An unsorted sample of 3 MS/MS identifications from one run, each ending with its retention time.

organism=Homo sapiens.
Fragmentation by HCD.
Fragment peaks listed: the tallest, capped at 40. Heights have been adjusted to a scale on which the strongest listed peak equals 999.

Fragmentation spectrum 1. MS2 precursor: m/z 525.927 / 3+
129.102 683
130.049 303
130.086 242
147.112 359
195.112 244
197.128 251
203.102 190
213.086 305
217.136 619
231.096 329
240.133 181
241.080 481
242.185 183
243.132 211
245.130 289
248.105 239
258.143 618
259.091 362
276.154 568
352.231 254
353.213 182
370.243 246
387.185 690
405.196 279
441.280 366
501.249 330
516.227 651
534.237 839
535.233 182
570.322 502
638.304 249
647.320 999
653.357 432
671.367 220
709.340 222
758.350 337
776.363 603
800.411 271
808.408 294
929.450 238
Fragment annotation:
y_1: 147.112
y_2: 276.154
y_3: 405.196
y_3++: 203.102
y_4: 534.237
y_5: 647.320
y_6: 776.363
b_2: 242.185
b_3: 370.243
b_4: 441.280
b_5: 570.322
b_6: 671.367
b_7: 800.411
b_8: 929.450
y_1-H2O: 129.102
y_1-NH3: 130.086
y_2-H2O: 258.143
y_3-H2O: 387.185
y_4-H2O: 516.227
y_6-H2O: 758.350
b_3-H2O: 352.231
b_3-NH3: 353.213
b_6-H2O: 653.357
int ET-H2O: 213.086
int ET: 231.096
int EE-H2O: 241.080
int EL: 243.132
int EE: 259.091
Candidate: KLQAETEELEEEK
Chance of being right: 0.99
RT (min): 30.8

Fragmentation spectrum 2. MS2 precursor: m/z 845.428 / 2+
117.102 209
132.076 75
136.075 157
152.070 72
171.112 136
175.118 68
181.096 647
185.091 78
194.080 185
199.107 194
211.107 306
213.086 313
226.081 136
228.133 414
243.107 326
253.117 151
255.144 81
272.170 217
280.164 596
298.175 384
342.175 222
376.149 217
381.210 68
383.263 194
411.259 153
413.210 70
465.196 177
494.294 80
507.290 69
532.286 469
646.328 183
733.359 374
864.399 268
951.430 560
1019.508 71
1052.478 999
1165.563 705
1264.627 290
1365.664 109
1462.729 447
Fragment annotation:
y_1: 175.118
y_2: 272.170
y_4: 532.286
y_5: 646.328
y_6: 733.359
y_7: 864.399
y_8: 951.430
y_9: 1052.478
y_10: 1165.563
y_11: 1264.627
y_13: 1462.729
b_2: 228.133
y_2-NH3: 255.144
b_2-NH3: 211.107
b_5-H2O: 507.290
int PT-CO: 171.112
int PT-H2O: 181.096
int PT: 199.107
int PTV-H2O: 280.164
int PTV: 298.175
int PTVI: 411.259
Y immonium: 136.075
Candidate: VQPTVITSMSNPYPR
Chance of being right: 0.99
RT (min): 40.3

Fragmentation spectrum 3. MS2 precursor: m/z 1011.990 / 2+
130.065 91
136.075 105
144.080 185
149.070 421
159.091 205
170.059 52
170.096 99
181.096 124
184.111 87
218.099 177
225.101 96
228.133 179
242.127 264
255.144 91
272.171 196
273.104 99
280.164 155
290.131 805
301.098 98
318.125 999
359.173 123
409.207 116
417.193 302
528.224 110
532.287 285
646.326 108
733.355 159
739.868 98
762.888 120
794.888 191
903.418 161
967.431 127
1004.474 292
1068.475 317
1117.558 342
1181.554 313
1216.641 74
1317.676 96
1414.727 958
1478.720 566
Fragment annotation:
y_2: 272.171
y_4: 532.287
y_5: 646.326
y_6: 733.355
y_8: 967.431
y_9: 1068.475
y_10: 1181.554
y_13: 1478.720
y_13++: 739.868
b_2: 318.125
b_3: 417.193
y_2-NH3: 255.144
y_9-CH4SO: 1004.474
y_10-CH4SO: 1117.558
y_12-CH4SO: 1317.676
y_13-CH4SO: 1414.727
y_14-H2O++: 794.888
b_4-NH3: 528.224
a_2: 290.131
int VQ: 228.133
int MVQ: 359.173
Y immonium: 136.075
W immonium: 159.091
Candidate: WMVQPTVITSM(+15.99)SNPYPR
Chance of being right: 0.99
RT (min): 44.2